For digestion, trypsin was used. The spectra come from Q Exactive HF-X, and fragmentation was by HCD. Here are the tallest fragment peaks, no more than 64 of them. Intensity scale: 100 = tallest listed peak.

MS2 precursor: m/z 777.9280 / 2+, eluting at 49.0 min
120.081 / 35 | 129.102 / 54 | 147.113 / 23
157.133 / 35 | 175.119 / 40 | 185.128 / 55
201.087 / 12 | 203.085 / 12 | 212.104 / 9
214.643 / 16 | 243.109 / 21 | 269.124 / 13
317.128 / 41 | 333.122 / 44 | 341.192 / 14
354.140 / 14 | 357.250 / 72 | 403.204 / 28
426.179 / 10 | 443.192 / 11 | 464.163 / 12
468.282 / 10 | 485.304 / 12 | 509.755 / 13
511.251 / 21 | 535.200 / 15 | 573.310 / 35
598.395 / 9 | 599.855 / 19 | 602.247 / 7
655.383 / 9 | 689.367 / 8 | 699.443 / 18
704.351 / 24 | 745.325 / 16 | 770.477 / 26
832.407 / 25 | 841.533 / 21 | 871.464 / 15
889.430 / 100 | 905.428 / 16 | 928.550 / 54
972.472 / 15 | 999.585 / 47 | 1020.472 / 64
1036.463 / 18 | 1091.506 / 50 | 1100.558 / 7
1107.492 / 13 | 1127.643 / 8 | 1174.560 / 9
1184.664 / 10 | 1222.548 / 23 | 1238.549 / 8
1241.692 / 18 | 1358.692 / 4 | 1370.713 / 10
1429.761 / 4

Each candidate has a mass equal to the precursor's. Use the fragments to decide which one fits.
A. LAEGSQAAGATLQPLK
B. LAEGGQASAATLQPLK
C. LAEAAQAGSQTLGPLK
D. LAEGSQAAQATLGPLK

B, i.e. LAEGGQASAATLQPLK.

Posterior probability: 0.99
Explained peaks:
- 147.113: y1
- 357.250: y3
- 485.304: y4
- 598.395: y5
- 699.443: y6
- 770.477: y7
- 928.550: y9
- 999.585: y10
- 1127.643: y11
- 1184.664: y12
- 1241.692: y13
- 185.128: b2
- 129.102: y1-H2O
- 468.282: y4-NH3
- 157.133: a2
- 243.109: int(GGQ)
Further peaks fit a co-eluting peptide: M[Oxidation]GQMAMGGAMGINNR, 2+, precursor 777.84. Ions: y1 175.119, b3 333.122, y3 403.204, b4 464.163, b5 535.200, y5 573.310, y6 704.351, y8 832.407, y9 889.430, y10 1020.472, y11 1091.506, y12 1222.548